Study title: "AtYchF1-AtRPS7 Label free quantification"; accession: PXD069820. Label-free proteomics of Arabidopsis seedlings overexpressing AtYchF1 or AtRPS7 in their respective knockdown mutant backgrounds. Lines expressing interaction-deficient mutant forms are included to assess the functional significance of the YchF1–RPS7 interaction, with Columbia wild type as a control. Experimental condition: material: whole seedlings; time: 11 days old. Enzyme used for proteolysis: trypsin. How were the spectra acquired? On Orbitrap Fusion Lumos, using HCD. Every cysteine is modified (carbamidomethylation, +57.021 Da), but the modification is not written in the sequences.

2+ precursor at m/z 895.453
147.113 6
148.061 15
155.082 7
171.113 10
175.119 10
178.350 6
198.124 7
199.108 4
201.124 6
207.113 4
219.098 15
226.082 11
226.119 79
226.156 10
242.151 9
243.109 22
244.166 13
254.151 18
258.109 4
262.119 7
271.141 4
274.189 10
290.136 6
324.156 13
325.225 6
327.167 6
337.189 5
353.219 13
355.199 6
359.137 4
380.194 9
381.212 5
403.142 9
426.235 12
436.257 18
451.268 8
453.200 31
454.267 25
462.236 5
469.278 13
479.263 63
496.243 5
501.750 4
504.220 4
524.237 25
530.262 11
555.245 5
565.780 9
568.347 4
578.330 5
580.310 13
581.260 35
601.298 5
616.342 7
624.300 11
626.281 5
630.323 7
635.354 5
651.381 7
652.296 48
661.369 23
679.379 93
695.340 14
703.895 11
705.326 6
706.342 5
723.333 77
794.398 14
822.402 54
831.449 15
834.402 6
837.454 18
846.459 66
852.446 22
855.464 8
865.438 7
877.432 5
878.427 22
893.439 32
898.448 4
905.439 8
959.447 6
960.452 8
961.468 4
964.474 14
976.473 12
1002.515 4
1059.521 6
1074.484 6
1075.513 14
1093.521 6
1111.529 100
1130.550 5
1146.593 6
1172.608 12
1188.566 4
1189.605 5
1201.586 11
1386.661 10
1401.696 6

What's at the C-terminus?
Glutamate (E)

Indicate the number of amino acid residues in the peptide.
19 residues long.

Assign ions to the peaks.
y1 +E 148.061, y2 +A 219.098, y3 +A 290.136, y12 1111.529, b2 +VT 201.124, b4 +PQ 426.235, b6 +PG 580.310, b7 +V 679.379, b15 1401.696, y12-H2O 1093.521, b7-H2O 661.369, a7 651.381, internal AAV 242.151, internal PGV 254.151, internal EAG 258.109, internal AGAA 271.141, internal PPE 324.156, internal TPQ 327.167, internal PQPG 380.194, internal PPEE 453.200, internal PQPGV 479.263, internal PPEEA 524.237, internal PEEAGA 555.245, internal PPEEAG 581.260

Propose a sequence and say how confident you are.
VTPQPGVPPEEAGAAVAAE
Confidence: 99%
Not ruled out: none found

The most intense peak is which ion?
The peak at m/z 1111.529 is the ion y12, which here means the last 12 residues (PPEEAGAAVAAE), charge 1+.